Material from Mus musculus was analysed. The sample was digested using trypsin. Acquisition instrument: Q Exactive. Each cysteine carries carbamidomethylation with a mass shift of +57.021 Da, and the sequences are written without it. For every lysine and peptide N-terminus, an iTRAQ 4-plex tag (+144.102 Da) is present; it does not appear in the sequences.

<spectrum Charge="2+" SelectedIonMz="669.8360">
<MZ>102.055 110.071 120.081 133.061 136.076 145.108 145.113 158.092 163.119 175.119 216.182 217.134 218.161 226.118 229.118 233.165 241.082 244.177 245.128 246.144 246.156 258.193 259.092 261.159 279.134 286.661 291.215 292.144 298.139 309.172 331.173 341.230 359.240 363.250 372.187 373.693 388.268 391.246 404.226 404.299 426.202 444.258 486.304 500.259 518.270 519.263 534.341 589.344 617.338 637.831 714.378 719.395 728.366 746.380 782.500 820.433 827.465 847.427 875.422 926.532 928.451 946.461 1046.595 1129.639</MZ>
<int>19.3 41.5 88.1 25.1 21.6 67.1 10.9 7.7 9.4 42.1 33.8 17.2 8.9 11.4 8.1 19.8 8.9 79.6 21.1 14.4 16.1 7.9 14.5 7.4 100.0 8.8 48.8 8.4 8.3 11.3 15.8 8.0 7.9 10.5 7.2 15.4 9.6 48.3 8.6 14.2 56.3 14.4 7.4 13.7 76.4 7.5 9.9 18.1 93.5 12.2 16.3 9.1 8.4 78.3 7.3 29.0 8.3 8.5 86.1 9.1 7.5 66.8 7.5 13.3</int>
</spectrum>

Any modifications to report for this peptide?
Modifications to report: none.

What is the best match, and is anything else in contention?
* TASNVEEAFIN - very high, 99%

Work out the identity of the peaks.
{"102.055": "imm E", "120.081": "imm F", "133.061": "y1", "145.108": "tag ion", "218.161": "a1", "229.118": "y2-17", "246.144": "y2", "246.156": "b1", "372.187": "internal ASNV", "404.226": "b3", "500.259": "b4-18", "518.270": "b4", "589.344": "a5", "617.338": "b5", "728.366": "b6-18", "746.380": "b6", "847.427": "a7", "875.422": "b7", "928.451": "b8-18", "946.461": "b8"}

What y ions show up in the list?
y1 and y2.

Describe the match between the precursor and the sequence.
The deviation from the calculated m/z of 669.8365 is -0.8 ppm.